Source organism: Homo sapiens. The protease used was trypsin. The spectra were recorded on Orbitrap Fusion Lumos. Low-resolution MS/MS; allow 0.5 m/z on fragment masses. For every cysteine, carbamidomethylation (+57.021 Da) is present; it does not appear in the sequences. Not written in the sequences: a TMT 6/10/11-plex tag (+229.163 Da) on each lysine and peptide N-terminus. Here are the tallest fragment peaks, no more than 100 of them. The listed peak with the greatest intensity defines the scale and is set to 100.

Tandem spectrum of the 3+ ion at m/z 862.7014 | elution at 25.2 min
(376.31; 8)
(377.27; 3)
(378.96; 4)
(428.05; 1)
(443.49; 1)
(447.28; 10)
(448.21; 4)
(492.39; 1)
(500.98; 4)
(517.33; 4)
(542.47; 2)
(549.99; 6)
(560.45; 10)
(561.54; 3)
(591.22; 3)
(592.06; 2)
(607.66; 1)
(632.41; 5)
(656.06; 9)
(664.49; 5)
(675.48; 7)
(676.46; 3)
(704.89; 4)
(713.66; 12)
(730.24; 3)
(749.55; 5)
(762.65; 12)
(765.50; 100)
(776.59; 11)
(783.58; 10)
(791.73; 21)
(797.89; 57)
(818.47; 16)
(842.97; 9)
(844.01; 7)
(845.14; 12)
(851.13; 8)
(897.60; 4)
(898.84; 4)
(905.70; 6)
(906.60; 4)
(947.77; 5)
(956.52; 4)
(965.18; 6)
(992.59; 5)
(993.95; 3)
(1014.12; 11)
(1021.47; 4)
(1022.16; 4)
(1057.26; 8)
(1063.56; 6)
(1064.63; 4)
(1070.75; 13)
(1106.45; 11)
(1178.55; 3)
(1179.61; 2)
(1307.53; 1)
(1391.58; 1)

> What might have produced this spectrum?
* GRES[Phospho]DEDT[Phospho]EDASETDLAK [near certain, 99%]

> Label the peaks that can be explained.
797.89 [b11 2+]; 1070.75 [b16 2+]; 713.66 [b10-H3PO4 2+]; 762.65 [b10 2+]; 776.59 [y5]; 1014.12 [b15 2+]; 447.28 [y2]; 560.45 [y3]; 656.06 [b9-H3PO4 2+]; 376.31 [y1]; 1057.26 [b17-H3PO4 2+]; 675.48 [y4]; 965.18 [b15-H3PO4 2+]; 549.99 [b7 2+]; 992.59 [y7]; 956.52 [b14 2+]; 500.98 [b7-H3PO4 2+]; 1021.47 [b16-H3PO4 2+]; 704.89 [b9 2+]; 448.21 [y2 13C]; 378.96 [b5-H3PO4 2+]; 1178.55 [y9]; 591.22 [b8-H3PO4 2+]; 561.54 [y3 13C]; 676.46 [y4 13C]; 377.27 [y1 13C]; 542.47 [y3-H2O]; 1179.61 [y9 13C]

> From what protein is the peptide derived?
Sin3 histone deacetylase corepressor complex component SDS3 (SUDS3, Q9H7L9), residues 42 to 59.

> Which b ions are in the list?
b7, b9, b10, b11, b14, b15 and b16.